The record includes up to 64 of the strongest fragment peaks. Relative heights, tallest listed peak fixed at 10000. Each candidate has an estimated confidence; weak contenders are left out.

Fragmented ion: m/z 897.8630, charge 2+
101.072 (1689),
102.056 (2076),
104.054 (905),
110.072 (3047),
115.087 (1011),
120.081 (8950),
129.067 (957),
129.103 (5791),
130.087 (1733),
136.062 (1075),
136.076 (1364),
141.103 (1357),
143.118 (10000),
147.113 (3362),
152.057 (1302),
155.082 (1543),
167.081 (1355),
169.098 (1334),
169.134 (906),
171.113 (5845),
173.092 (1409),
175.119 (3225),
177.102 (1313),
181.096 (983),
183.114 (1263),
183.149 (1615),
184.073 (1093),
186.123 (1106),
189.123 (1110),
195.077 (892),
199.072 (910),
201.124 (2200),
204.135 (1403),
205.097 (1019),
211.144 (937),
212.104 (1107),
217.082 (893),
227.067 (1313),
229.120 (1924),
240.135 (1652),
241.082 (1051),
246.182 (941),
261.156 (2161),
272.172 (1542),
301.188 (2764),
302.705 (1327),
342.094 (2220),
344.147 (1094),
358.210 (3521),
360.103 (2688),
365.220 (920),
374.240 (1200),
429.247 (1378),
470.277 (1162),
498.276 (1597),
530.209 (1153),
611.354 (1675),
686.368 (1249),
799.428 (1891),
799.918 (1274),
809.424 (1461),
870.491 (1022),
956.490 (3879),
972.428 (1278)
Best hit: AVEDDIFS(ph)ELS(ph)AGPGK
Confidence: 0.99
Close rivals: nothing close
Molecular formula: C71H113N17O33P2
Mass error: -2.6 ppm
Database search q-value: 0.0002
From protein: Double-strand-break repair protein rad21 (NCU03291, Q7SDW4)
Residues: 222-237
Protein's organism: Neurospora crassa
Interpreted peaks: y1 (147.11) | y2 (204.14) | y3 (301.19) | y4 (358.21) | y5 (429.25) | b2 (171.11) | b5 (530.21) | y1-H2O (129.10) | y1-NH3 (130.09) | y2-H2O (186.12) | y7-H3PO4 (611.35) | a2 (143.12) | int(GPG) (212.10) | int(EDD-H2O) (342.09) | int(VED) (344.15) | int(EDD) (360.10) | immonium E (102.06) | immonium F (120.08)

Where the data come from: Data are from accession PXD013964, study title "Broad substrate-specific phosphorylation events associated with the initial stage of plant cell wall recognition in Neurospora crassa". Origin (species): Neurospora crassa. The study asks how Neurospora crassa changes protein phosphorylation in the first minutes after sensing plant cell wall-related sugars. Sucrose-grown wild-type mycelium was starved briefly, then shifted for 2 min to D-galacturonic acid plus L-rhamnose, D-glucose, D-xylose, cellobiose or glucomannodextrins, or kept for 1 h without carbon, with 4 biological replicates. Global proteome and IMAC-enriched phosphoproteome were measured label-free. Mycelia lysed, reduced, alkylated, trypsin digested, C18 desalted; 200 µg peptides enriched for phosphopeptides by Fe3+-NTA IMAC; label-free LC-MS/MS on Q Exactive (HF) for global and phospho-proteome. Protease used: trypsin.